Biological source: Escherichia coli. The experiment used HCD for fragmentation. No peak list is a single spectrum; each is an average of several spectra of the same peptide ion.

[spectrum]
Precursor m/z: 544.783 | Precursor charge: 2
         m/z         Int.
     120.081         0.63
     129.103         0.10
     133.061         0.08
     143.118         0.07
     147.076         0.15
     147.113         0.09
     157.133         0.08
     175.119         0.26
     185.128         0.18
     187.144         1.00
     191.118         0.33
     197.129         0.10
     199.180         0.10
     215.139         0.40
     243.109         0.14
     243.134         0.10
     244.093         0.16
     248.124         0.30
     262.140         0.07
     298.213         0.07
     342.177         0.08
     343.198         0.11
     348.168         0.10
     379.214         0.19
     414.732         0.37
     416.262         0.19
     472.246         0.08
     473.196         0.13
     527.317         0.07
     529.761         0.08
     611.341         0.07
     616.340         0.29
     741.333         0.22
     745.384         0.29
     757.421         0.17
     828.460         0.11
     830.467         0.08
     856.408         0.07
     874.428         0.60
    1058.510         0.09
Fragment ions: 175.119: y1; 416.262: y4; 616.340: y6; 745.384: y7; 874.428: y8; 215.139: b2; 197.129: b2-H2O; 187.144: a2; 243.134: internal LE
Candidate peptides: {"TLEEAEAAVR": "confident, 99%"}
Modifications: none
Elemental formula: C45H77N13O18
Calculated monoisotopic mass: 1087.5510 Da
Stretches of unproven order: T1-L2, A5-E6, A7-V9